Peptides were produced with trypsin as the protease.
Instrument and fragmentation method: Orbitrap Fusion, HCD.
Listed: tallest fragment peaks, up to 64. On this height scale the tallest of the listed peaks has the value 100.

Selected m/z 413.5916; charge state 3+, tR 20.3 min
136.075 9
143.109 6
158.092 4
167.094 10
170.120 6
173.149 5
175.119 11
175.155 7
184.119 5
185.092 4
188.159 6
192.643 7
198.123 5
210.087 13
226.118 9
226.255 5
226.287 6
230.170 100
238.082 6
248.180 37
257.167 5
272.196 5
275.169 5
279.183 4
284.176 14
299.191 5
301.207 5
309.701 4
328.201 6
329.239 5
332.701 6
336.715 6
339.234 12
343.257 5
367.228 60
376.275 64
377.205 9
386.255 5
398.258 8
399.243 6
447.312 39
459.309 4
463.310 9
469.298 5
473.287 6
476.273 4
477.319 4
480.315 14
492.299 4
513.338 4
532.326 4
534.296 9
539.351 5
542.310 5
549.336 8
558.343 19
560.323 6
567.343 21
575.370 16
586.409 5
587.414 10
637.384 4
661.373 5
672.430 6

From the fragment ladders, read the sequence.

Neutral mass 1237.753 Da (precursor m/z 413.5916, 3+).

y series, reading in from the C-terminus, initial value water plus a proton (19.018):
y1 376.275: +357.257 = K(+229.16)
y2 447.312: +71.037 = A
y3 575.370: +128.058 = Q
Subtracting the last y ion from MH+: 663.39 = residues left unassigned

b ions in order from the N-terminus, measured from a proton (1.007):
b1 367.228: +366.221 = H with the terminal +229.16
b2 480.315: +113.087 = L/I
b3 567.343: +87.028 = S

The complement of y 575.370 lies 97.05 from b 567.343: P

[+229.1629]-HISPQAK[+229.1629] matches; calculated mass 1237.755 Da. Caveat: nothing in these steps tells L from I.

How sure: 99%
Assignments: 230.170 whole tag; 376.275 y1; 367.228 b1; 447.312 y2; 567.343 b3; 558.343 y3-NH3; 575.370 y3; 480.315 b2; 284.176 b3++; 339.234 a1; 226.118 int. PQ; 549.336 b3-H2O; 336.715 y4++; 332.701 b4++; 328.201 y4-NH3++; 275.169 b3-H2O++; 539.351 a3; 184.119 b1++; 198.123 int. PQ-CO; 185.092 int. SP